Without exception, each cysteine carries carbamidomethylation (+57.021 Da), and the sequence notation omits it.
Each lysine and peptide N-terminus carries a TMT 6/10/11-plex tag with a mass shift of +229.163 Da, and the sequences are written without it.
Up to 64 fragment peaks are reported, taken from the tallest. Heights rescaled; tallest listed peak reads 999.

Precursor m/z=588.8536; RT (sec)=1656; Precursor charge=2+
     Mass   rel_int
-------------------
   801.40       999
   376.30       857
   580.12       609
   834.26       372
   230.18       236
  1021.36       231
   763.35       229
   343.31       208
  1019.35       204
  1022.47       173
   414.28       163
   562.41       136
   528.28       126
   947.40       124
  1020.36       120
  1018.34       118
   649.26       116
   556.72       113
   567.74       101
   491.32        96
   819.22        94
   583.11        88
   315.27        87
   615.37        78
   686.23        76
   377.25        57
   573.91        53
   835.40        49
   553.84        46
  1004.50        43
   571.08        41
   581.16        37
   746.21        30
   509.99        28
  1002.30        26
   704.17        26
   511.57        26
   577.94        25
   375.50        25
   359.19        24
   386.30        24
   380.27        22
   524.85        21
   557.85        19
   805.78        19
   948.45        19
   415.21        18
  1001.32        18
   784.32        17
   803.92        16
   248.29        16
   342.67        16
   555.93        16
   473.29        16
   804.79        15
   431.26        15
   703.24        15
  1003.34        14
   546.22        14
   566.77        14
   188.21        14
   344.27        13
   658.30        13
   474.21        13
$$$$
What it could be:
* LANSADK (99%)
Monoisotopic mass: 1175.6916 Da | Precursor error: +0.9 ppm | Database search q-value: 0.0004 | Order not shown by the fragments: none
Peak annotations: 801.40: b(6)+ | 376.30: y(1)+ | 580.12: prec-H2O++ | 834.26: y(6)+ | 763.35: y(5)+ | 343.31: b(1)+ | 414.28: b(2)+ | 562.41: y(3)+ | 528.28: b(3)+ | 649.26: y(4)+ | 491.32: y(2)+ | 315.27: a(1)+ | 615.37: b(4)+ | 686.23: b(5)+ | 377.25: y(1)+ M+1 | 835.40: y(6)+ M+1 | 359.19: y(1)-NH3+ | 386.30: a(2)+ | 415.21: b(2)+ M+1

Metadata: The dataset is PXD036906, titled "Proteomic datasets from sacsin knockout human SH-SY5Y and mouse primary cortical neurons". Derived from Mus musculus. Digestion enzyme: trypsin. How were the ions fragmented? By CID. The fragment scans are low resolution (about ±0.5 m/z).